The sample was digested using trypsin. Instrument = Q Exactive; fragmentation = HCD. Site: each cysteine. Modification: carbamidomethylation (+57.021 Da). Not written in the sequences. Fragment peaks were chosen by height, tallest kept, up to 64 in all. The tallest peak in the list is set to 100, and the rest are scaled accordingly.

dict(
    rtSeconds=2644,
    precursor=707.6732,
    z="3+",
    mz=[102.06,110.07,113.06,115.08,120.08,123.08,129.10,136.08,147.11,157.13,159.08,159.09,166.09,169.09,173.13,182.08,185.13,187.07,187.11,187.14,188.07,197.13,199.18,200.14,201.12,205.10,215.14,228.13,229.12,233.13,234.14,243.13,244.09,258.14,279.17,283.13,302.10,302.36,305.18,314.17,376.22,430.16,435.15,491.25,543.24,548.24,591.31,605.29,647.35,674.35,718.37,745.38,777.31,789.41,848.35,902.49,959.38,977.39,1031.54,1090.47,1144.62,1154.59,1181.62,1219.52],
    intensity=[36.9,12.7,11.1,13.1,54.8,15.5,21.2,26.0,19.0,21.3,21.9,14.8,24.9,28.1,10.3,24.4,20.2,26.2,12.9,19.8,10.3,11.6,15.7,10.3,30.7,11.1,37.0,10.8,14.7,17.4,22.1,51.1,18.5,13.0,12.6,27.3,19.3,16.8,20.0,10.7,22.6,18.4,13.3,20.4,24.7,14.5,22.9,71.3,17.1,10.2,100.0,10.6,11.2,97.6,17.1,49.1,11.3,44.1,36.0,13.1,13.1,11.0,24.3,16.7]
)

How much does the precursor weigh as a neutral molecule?
Result 2119.998 Da; calc: (m/z − 1.00728) × 3.

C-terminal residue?
K (lysine).

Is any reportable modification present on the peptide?
Yes, list oxidation on M7.

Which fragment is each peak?
mz,ion
147.11,y1 +K
234.14,y2 +S
305.18,y3 +A
376.22,y4 +A
491.25,y5 +D
605.29,y6 +N
718.37,y7 +I
789.41,y8 +A
902.49,y9 +L
1031.54,y10 +E
1144.62,y11 +I
187.07,b2 +DA
302.10,b3 +D
430.16,b4 +Q
543.24,b5 +L
777.31,b7 +SM(ox)
848.35,b8 +A
977.39,b9 +E
1090.47,b10 +I
1219.52,b11 +E
129.10,y1-H2O
959.38,b9-H2O
159.08,a2
157.13,internal-LA-CO
173.13,internal-LS-CO
185.13,internal-LA
200.14,internal-IN-CO
201.12,internal-LS
215.14,internal-EI-CO
228.13,internal-IN
243.13,internal-EI
244.09,internal-DQ
314.17,internal-AEI
435.15,internal-SM(ox)AE
102.06,E immonium

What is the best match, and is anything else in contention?
DADQLSM(ox)AEIELAINDAASK
Certainty: 0.99

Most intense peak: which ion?
Identity of m/z 718.37: y7 - the last 7 residues (INDAASK), charge 1+.

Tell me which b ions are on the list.
b2, b3, b4, b5, b7, b8, b9, b10 and b11.

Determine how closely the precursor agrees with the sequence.
The deviation from the calculated m/z of 707.6721 is +1.6 ppm.